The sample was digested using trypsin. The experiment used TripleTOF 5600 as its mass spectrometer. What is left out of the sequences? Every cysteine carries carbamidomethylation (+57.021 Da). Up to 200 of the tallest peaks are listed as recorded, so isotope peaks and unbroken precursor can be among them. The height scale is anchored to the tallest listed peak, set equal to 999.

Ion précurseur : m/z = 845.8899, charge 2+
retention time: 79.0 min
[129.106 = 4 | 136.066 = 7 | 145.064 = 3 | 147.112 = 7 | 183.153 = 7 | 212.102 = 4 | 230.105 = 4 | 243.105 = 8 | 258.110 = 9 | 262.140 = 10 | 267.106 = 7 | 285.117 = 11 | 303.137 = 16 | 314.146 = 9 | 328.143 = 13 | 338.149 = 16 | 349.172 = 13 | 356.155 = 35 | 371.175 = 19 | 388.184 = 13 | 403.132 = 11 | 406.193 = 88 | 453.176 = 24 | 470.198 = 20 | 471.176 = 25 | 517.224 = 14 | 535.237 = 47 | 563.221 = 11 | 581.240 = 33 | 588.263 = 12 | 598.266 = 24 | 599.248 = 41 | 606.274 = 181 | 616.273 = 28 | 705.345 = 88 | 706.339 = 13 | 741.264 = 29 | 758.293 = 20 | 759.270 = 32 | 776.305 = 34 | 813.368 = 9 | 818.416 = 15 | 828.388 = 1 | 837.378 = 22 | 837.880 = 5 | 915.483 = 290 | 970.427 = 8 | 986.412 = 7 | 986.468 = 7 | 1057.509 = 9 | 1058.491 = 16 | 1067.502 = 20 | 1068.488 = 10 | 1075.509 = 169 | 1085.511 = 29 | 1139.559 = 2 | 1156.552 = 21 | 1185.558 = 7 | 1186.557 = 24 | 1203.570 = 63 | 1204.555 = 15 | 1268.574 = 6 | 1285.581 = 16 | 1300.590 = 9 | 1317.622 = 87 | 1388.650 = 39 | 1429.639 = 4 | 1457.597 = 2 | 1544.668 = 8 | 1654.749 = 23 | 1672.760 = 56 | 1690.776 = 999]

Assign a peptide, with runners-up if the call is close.
GSGTANQCPIVAEGSDK (high)

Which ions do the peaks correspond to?
1690.776 = prec+, 915.483 = y9+, 606.274 = y6+, 1075.509 = y10+, 406.193 = y4+, 705.345 = y7+, 1317.622 = y12+, 1203.570 = y11+, 535.237 = y5+, 599.248 = b7-NH3+, 1388.650 = y13+, 356.155 = b5-H2O+, 776.305 = b8+, 759.270 = b8-NH3+, 1085.511 = b11+, 616.273 = b7+, 471.176 = b6-NH3+, 1186.557 = y11-NH3+, 598.266 = b7-H2O+, 837.378 = prec-NH3++, 1156.552 = b12+, 470.198 = b6-H2O+, 758.293 = b8-H2O+, 1067.502 = b11-H2O+, 371.175 = int. CPI, 1058.491 = y10-NH3+, 1285.581 = b13+, 818.416 = y8+, 517.224 = y5-H2O+, 349.172 = y3+, 388.184 = y4-H2O+, 588.263 = y6-H2O+, 285.117 = b4-H2O+, 262.140 = y2+, 1068.488 = b11-NH3+, 1057.509 = y10-H2O+, 258.110 = int. AEG, 314.146 = int. ANQ, 1300.590 = y12-NH3+, 1544.668 = b16+, 147.112 = y1+, 1185.558 = y11-H2O+, 1268.574 = b13-NH3+, 837.880 = prec-NH3++ isotope, 1429.639 = b15+